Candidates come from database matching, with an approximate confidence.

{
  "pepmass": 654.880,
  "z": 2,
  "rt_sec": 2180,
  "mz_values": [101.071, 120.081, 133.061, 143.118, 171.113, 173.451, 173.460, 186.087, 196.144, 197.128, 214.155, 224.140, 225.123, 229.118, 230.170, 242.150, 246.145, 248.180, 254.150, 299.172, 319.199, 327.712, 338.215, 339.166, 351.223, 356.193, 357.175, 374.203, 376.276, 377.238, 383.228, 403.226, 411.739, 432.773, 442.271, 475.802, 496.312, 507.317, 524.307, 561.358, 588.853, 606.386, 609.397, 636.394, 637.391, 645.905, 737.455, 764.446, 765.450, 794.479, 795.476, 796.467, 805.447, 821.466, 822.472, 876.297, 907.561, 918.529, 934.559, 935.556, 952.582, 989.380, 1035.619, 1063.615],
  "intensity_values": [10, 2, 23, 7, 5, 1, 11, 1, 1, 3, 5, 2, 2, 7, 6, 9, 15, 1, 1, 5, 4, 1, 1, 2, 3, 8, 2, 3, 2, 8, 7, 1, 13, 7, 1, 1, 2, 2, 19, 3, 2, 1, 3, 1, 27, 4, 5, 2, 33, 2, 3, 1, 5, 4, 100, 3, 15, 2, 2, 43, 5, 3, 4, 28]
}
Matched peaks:
101.07	imm(Q)
120.08	imm(F)
133.06	y1
143.12	internal GI-CO
171.11	internal GI
186.09	internal QG
214.16	internal LQ-CO
229.12	y2-NH3
230.17	intact tag
242.15	internal LQ
246.15	y2
299.17	internal LQG
356.19	y3-H2O
357.18	y3-NH3
374.20	y3
377.24	b1
496.31	a2
524.31	b2
609.40	a3
637.39	b3
737.46	a4
765.45	b4
794.48	a5
805.45	b5-NH3
822.47	b5
907.56	a6
918.53	b6-NH3
935.56	b6
1035.62	a7
1063.62	b7
Sequences that fit:
1. (tmt)-FFLQGIQLN: 99%
Mods: a TMT 6/10/11-plex tag on the N-terminus
Intensity explained: 80%
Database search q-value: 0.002
Organism: Homo sapiens
Precursor neutral mass: 1307.745 Da
Specificity: one end was not made by the enzyme

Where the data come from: Sample organism: Homo sapiens. Conditions of this sample: material: sperm from semen; clinical group: normal. Enzyme: trypsin. Instrument: Orbitrap Fusion, HCD.